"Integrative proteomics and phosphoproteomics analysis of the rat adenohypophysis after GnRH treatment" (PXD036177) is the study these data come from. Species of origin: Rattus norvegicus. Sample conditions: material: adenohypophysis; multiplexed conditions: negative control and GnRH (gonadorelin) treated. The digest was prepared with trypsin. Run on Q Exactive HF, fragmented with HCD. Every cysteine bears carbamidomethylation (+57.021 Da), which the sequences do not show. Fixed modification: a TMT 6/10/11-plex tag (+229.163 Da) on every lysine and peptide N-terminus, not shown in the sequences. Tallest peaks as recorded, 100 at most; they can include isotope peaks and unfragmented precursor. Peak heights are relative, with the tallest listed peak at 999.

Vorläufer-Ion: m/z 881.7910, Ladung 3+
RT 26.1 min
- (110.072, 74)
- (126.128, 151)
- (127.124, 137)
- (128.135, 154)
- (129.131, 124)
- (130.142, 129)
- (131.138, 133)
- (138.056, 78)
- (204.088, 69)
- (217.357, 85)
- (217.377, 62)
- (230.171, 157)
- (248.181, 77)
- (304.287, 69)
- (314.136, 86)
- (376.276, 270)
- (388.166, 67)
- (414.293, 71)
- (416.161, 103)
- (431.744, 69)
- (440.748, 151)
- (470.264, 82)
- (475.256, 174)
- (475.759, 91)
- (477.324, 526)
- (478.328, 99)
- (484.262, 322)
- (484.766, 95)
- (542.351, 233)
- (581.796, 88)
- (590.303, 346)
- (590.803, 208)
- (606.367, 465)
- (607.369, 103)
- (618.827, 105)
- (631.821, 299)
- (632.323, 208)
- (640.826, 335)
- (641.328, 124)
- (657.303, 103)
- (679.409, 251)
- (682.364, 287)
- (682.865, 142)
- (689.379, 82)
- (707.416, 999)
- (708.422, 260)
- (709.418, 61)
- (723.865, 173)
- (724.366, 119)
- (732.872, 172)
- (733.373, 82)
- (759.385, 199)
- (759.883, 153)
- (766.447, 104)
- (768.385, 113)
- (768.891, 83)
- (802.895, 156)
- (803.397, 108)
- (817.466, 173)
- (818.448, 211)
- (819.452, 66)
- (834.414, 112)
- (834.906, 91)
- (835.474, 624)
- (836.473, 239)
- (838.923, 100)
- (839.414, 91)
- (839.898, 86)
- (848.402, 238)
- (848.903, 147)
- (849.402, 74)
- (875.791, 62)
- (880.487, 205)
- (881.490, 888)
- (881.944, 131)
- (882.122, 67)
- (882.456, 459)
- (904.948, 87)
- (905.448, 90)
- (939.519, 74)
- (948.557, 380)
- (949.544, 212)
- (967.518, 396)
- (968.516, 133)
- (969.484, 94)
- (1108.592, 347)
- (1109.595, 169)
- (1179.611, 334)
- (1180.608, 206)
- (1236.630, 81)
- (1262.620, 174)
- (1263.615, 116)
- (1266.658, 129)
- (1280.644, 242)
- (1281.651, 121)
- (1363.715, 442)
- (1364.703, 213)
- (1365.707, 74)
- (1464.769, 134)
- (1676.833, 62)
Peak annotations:
* 110.072 = imm H
* 126.128 = tag reporter
* 127.124 = tag reporter
* 128.135 = tag reporter
* 129.131 = tag reporter
* 130.142 = tag reporter
* 131.138 = tag reporter
* 230.171 = intact tag
* 314.136 = int. PDT
* 376.276 = y1+
* 414.293 = b2+
* 416.161 = int. PSAC
* 431.744 = b6-H2O++
* 440.748 = b6++
* 475.256 = b7-H2O++
* 475.759 = b7-H2O++ isotope
* 477.324 = y2+
* 478.328 = y2+ isotope
* 484.262 = b7++
* 484.766 = b7++ isotope
* 542.351 = b3+
* 581.796 = b9-NH3++
* 590.303 = b9++
* 590.803 = b9++ isotope
* 606.367 = y3+
* 607.369 = y3+ isotope
* 631.821 = b10-H2O++
* 632.323 = b10-H2O++ isotope
* 640.826 = b10++
* 641.328 = b10++ isotope
* 657.303 = int. PSACLQ
* 679.409 = b4+
* 682.364 = y10++
* 682.865 = y10++ isotope
* 707.416 = y4+
* 708.422 = y4+ isotope
* 723.865 = b12-H2O++
* 724.366 = b12-H2O++ isotope
* 732.872 = b12++
* 733.373 = b12++ isotope
* 759.385 = b13-H2O++
* 759.883 = b13-H2O++ isotope
* 766.447 = b5+
* 768.385 = b13++
* 768.891 = b13++ isotope
* 817.466 = y5-H2O+
* 818.448 = y5-NH3+
* 819.452 = y5-NH3+ isotope
* 835.474 = y5+
* 836.473 = y5+ isotope
* 838.923 = y13++
* 839.898 = b14-NH3++
* 848.402 = b14++
* 848.903 = b14++ isotope
* 849.402 = b14++ 2nd isotope
* 875.791 = parent-H2O+++
* 904.948 = b15++
* 905.448 = b15++ isotope
* 939.519 = a7+
* 948.557 = y6+
* 967.518 = b7+
* 968.516 = b7+ isotope
* 1108.592 = y7+
* 1109.595 = y7+ isotope
* 1266.658 = y9+
* 1280.644 = b10+
* 1281.651 = b10+ isotope
* 1363.715 = y10+
* 1464.769 = y11+
* 1676.833 = y13+
Match: ALQHSNSPDTPSACLQTETK, 0.99
Modifications: only the fixed ones
Molecular formula: C105[13C]8H185N29[15N]2O39S
Share of listed intensity explained: 75%
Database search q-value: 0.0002
Protein match: A-kinase anchor protein 13 (Akap13, F1M3G7)
Organism: Rattus norvegicus
Residues whose order the peaks leave open: A1-L2, P8-D9